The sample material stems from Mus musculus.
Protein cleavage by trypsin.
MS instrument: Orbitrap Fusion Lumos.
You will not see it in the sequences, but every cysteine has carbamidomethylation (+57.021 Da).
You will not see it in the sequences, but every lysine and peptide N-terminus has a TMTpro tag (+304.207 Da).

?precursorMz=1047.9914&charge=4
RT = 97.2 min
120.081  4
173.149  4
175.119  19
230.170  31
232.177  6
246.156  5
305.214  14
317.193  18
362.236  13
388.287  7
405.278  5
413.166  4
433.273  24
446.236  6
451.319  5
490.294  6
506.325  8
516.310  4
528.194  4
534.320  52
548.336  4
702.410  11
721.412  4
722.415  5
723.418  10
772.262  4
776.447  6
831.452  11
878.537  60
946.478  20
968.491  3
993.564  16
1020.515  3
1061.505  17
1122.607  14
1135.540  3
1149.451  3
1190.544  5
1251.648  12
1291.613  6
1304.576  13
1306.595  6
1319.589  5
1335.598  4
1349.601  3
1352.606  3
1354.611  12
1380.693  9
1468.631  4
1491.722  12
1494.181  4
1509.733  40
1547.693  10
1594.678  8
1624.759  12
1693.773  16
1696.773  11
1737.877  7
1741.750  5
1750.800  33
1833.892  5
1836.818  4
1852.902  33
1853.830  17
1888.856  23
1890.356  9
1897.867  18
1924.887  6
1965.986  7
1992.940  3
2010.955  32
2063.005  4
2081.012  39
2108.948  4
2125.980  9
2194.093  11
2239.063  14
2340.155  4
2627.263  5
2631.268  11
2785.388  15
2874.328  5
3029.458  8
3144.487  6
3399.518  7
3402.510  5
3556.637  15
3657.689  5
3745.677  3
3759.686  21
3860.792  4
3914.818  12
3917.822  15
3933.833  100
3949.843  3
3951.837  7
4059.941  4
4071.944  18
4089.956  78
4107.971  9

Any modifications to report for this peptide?
Yes, modified as follows: phosphorylation on S18.

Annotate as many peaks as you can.
- y1, 175.119
- y2, 246.156
- y3, 317.193
- y4, 446.236
- y5, 878.537
- y6, 993.564
- y7, 1122.607
- y8, 1251.648
- y9, 1380.693
- y10, 1509.733
- y11, 1624.759
- y15, 2108.948
- b1, 362.236
- b2, 433.273
- b3, 534.320
- b5, 702.410
- b6, 831.452
- b7, 946.478
- b8, 1061.505
- b9, 1190.544
- b11, 1737.877
- b12, 1852.902
- b13, 1965.986
- b14, 2081.012
- b15, 2194.093
- y10-H2O, 1491.722
- y12-H3PO4, 1693.773
- y13-H3PO4, 1750.800
- y14-H3PO4, 1897.867
- y15-H3PO4, 2010.955
- y16-H3PO4, 2125.980
- y17-H3PO4, 2239.063
- b3-H2O, 516.310
- b14-H2O, 2063.005
- a2, 405.278
- a3, 506.325
- int PAED, 413.166
- int PAEDD, 528.194
- int DK, 548.336
- int DKDI, 776.447
- immonium F, 120.081
- cleaved tag, 305.214

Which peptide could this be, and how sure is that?
1. GATPAEDDEDKDIDLFGS[Phospho]DEEEEDKEAAR (high, 99%)

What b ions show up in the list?
b1, b2, b3, b5, b6, b7, b8, b9, b11, b12, b13, b14 and b15.

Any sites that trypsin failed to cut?
It contains 2, located after K11 and K25.